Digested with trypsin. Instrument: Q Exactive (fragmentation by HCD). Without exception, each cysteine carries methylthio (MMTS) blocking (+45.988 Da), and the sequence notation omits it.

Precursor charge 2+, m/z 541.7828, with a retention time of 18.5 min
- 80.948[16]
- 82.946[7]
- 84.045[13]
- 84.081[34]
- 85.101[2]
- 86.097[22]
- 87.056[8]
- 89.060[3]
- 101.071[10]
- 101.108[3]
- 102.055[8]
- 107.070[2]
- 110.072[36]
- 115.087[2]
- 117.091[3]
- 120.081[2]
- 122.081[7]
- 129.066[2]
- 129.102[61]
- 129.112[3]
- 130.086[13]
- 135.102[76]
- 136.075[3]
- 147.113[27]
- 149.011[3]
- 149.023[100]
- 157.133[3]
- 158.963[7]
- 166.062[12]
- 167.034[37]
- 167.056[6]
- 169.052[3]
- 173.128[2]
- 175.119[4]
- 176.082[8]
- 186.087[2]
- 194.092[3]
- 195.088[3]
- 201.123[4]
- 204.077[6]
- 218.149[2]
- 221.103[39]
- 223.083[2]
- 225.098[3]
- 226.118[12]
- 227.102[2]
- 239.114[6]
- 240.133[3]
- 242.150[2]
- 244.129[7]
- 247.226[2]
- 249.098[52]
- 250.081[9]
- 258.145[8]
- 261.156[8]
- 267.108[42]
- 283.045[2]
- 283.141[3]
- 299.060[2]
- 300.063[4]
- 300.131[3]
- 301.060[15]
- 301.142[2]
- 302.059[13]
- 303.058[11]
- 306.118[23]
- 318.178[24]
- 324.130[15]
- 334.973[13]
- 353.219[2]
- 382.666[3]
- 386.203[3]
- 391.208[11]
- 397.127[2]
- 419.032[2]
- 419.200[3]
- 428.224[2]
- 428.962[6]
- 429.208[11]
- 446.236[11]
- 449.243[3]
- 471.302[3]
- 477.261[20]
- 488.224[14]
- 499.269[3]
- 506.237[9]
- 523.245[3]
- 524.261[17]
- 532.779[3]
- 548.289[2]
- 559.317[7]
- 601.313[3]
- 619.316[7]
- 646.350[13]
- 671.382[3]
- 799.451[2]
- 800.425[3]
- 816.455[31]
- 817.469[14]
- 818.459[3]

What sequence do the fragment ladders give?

The precursor has m/z 541.7828 and charge 2+, which gives a neutral mass of 1081.551 Da.

Here is the y series, read from the C-terminus and starting from water plus a proton (19.018):
y1 147.113: +128.095 = K
y2 261.156: +114.043 = N
y3 318.178: +57.022 = G
y4 446.236: +128.058 = Q
y5 559.317: +113.081 = L/I
y6 646.350: +87.033 = S
y8 816.455: +170.105 = a gap (could be A + V, or G + L/I, in either order)
The last y ion falls 266.10 short of MH+, which corresponds to a gap (could be E + H, in either order)

b fragments, read from the N-terminus, starting with one proton (1.007):
b2 267.108: +266.101 = a gap (could be E + H, in either order)
b3 324.130: +57.022 = G

From b 324.130, y 646.350 and the neutral mass: 113.09 = L/I

What the steps support is <gap 266.101>GLSLQGNK; they leave the rest open. Each L may be isoleucine.

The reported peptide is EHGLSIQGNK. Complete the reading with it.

EH accounts for the 266.101 gap (calc. 266.102).
The peptide's calculated mass is 1081.552 Da.

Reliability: firm, 99%
Annotated peaks:
- 129.10: y1-H2O
- 249.10: b2-H2O
- 267.11: b2
- 110.07: H immonium
- 84.08: K-NH3 immonium
- 816.46: y8
- 147.11: y1
- 318.18: y3
- 306.12: b3-H2O
- 86.10: L/I immonium
- 477.26: y9(2+)
- 324.13: b3
- 130.09: y1-NH3
- 84.05: E-H2O immonium
- 646.35: y6
- 429.21: y4-NH3
- 446.24: y4
- 101.07: Q immonium
- 506.24: b5-H2O
- 258.15: GLS internal
- 261.16: y2
- 87.06: N immonium
- 102.06: a1
- 619.32: b6-H2O
- 559.32: y5
- 244.13: y2-NH3
- 239.11: a2
- 419.20: b4-H2O
- 101.11: K immonium
- 386.20: SIQG internal
- 240.13: GLS-H2O internal
- 532.78: precursor-H2O(2+)
- 300.13: QGN internal
- 428.22: y4-H2O